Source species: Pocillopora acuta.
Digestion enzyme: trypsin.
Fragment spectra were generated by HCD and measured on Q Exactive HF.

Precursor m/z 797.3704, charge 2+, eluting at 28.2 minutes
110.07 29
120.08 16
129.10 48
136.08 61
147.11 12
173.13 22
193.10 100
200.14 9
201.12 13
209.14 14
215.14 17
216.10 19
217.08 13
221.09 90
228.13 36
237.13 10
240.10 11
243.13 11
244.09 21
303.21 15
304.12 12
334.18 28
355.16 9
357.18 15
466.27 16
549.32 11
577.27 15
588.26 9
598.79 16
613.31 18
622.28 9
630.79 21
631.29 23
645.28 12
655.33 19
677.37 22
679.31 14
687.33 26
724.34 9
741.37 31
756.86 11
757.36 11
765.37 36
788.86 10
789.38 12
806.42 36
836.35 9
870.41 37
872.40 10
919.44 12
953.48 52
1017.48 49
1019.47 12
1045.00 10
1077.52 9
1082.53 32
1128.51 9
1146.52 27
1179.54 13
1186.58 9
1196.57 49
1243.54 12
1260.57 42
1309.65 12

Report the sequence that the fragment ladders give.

For the precursor at m/z 797.3704 in charge state 2+, the neutral mass is 1592.726 Da.

Here is the y series, read from the C-terminus and starting from water plus a proton (19.018):
y1 147.11: +128.09 = K
y2 303.21: +156.10 = R
y3 466.27: +163.06 = Y
y4 613.31: +147.04 = M(+15.99)
y5 741.37: +128.06 = Q
y6 870.41: +129.04 = E
y7 1017.48: +147.07 = F
y8 1146.52: +129.04 = E
y9 1260.57: +114.05 = N
Beyond the last y ion, up to the whole peptide (MH+): 333.16 = a gap, perhaps F + W

From the N-terminus, the b series, with one proton (1.007) as its origin:
b2 221.09: +220.08 = a gap, perhaps G + Y
b3 334.18: +113.09 = L/I
b5 577.27: +243.09 = a gap, perhaps D + Q, or E + N, or G + W

Result: {220.08}LNEFEQM[+15.9949]YRK, incomplete where a mass is shown. Leu and Ile weigh the same, so both are written L.

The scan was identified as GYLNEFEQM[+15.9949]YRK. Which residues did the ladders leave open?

220.08 Da is GY, whose residues add up to 220.085.
The peptide's calculated mass is 1592.729 Da.

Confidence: almost certain
Matched peaks:
120.08 → immonium F
129.10 → y1-H2O
136.08 → immonium Y
147.11 → y1
193.10 → a2
200.14 → internal LN-CO
216.10 → internal NE-CO
221.09 → b2
228.13 → internal LN
244.09 → internal NE
303.21 → y2
334.18 → b3
357.18 → internal LNE
466.27 → y3
577.27 → b5
598.79 → y9-CH4SO++
613.31 → y4
622.28 → y9-NH3++
630.79 → y9++
631.29 → y9++ isotope
655.33 → y10-CH4SO++
677.37 → y5-CH4SO
687.33 → y10++
741.37 → y5
765.37 → precursor-CH4SO++
788.86 → precursor-NH3++
806.42 → y6-CH4SO
836.35 → b7-NH3
870.41 → y6
953.48 → y7-CH4SO
1017.48 → y7
1082.53 → y8-CH4SO
1128.51 → y8-H2O
1146.52 → y8
1196.57 → y9-CH4SO
1243.54 → y9-NH3
1260.57 → y9
1309.65 → y10-CH4SO